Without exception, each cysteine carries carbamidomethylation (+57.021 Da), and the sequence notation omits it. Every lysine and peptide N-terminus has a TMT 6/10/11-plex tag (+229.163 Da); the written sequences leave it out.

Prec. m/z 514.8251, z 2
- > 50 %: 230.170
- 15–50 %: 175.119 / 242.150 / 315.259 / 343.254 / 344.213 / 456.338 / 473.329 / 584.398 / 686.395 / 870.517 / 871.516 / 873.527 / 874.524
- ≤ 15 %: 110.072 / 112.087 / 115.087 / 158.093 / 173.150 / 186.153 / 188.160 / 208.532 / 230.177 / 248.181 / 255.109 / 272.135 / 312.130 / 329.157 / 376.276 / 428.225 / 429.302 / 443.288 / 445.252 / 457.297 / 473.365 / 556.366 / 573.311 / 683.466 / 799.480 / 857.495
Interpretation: IIQVGNR - 50%; alternatively ILQVGNR - 50%
The I/L forms fit the peaks equally well.
Peak annotations (first sequence):
230.170,tag ion
584.398,b3
456.338,b2
175.119,y1
343.254,b1
315.259,a1
686.395,y6
158.093,y1-NH3
112.087,imm(R-NH3)
329.157,y3-NH3
683.466,b4
272.135,y2-NH3
428.225,y4-NH3
445.252,y4
573.311,y5

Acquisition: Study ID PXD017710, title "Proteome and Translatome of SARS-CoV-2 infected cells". Derived from Homo sapiens. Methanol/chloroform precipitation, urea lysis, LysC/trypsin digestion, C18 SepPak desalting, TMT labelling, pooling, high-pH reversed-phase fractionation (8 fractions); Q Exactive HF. Experimental condition: run type: fraction series; material: cells; fraction: 6. Peptides were generated by digestion with trypsin. MS2 spectra: HCD, acquired on Q Exactive HF.